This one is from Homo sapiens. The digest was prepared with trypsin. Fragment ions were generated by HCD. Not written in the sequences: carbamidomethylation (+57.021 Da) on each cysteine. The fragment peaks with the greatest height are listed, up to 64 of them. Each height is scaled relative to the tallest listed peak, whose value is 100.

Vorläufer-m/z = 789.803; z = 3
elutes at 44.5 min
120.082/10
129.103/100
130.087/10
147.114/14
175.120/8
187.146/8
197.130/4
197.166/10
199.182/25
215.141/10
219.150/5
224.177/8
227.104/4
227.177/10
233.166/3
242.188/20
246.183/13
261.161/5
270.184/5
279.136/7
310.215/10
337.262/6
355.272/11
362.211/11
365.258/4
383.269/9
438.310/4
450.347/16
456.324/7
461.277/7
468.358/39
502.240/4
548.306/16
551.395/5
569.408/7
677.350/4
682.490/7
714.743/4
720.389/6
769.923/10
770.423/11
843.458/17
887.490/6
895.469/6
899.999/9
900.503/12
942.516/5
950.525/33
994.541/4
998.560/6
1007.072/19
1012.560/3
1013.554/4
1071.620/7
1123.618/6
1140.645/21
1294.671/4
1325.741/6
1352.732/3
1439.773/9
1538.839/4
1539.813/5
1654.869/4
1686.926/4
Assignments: 120.08 imm. F, 129.10 y1-H2O, 130.09 y1-NH3, 147.11 y1, 187.15 int(LT-CO), 197.13 int(LT-H2O), 199.18 a2, 215.14 int(LT), 227.18 b2, 233.17 int(LF-CO), 242.19 int(LK), 246.18 y2, 261.16 int(LF), 337.26 b3-H2O, 355.27 b3, 362.21 int(TLF), 450.35 b4-H2O, 456.32 int(LKLT), 461.28 y4, 468.36 b4, 548.31 y5, 551.40 b5-H2O, 569.41 b5, 677.35 y6, 682.49 b6, 720.39 y13++, 769.92 y14++, 770.42 y14++ 13C, 843.46 y15++, 887.49 y8, 900.00 y16++, 900.50 y16++ 13C, 950.53 y17++, 998.56 y18-NH3++, 1007.07 y18++, 1123.62 y10-NH3, 1140.65 y10, 1439.77 y13, 1538.84 y14
Best match: ILKLTLFVNGQPRPLESSQVK (0.99)
Elemental formula: C108H183N29O30
Share of listed intensity explained: 80%
Neutral mass: 2366.387 Da